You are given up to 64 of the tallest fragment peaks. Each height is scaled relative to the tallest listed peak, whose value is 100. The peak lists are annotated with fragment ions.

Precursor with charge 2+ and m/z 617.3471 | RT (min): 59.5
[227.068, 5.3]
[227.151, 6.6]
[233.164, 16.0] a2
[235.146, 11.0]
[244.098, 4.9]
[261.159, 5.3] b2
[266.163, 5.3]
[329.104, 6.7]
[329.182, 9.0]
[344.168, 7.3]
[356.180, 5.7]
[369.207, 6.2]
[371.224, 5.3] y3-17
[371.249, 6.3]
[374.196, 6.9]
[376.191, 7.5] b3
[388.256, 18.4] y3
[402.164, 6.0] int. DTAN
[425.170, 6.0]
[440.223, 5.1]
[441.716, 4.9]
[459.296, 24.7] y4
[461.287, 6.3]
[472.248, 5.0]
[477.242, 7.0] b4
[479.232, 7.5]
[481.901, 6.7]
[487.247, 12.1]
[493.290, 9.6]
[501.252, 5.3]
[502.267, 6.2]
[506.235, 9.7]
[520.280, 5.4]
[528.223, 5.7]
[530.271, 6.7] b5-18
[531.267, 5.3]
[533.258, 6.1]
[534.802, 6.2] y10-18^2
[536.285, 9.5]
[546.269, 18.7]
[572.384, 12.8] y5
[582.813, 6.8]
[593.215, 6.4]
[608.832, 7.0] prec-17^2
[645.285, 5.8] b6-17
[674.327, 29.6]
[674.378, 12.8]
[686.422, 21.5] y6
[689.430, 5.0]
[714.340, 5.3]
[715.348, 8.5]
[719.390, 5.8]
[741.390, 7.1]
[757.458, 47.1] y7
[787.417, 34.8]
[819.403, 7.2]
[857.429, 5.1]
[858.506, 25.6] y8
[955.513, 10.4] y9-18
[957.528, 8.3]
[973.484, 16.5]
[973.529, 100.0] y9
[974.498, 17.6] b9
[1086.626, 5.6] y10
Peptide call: FIDTANLAQIK, 0.99
Molecular formula: C56H92N14O17
Monoisotopic mass: 1232.6765 Da
Share of listed intensity explained: 49%
Organism: Flavobacterium johnsoniae
Measured neutral mass: 1232.680 Da
Peptide ends: one end was not made by the enzyme
Order not shown by the fragments: I10-K11

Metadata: Origin (species): Flavobacterium johnsoniae. Sample conditions: medium: CYE medium. The digest was prepared with trypsin. Spectra from timsTOF Pro.